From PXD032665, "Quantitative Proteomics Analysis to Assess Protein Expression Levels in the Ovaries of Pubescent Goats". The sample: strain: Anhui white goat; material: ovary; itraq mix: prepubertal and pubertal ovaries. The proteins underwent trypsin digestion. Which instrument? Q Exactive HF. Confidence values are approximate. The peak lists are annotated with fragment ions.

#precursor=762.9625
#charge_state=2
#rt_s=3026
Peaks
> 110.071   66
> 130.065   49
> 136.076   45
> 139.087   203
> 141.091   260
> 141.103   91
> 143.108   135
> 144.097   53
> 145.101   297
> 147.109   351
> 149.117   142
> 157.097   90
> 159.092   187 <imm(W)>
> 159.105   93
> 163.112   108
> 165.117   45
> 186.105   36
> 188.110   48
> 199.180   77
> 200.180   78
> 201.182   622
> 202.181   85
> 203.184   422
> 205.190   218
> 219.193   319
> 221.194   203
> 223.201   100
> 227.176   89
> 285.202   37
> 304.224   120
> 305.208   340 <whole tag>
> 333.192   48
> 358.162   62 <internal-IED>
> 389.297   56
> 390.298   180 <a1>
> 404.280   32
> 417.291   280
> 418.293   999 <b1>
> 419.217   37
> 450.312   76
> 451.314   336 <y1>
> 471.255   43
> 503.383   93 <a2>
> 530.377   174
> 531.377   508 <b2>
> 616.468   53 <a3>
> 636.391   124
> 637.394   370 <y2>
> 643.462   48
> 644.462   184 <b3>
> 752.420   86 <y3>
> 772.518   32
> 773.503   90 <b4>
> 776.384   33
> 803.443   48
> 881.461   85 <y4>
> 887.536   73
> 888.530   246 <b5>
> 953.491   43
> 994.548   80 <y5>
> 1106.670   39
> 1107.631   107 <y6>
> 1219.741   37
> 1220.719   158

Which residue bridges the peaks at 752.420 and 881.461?
The residue matching the gap of 129.041 is glutamate (E), residue mass 129.043.

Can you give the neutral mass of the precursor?
With 1.00728 as the proton mass, (m/z − 1.00728) × 2 = 1523.910 Da.

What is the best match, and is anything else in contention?
(itraq8)-ILIEDWK(itraq8)
Reliability: almost certain, 99%

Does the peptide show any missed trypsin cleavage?
None.

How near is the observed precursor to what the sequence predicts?
The expected m/z is 762.9659, making the error -4.5 ppm.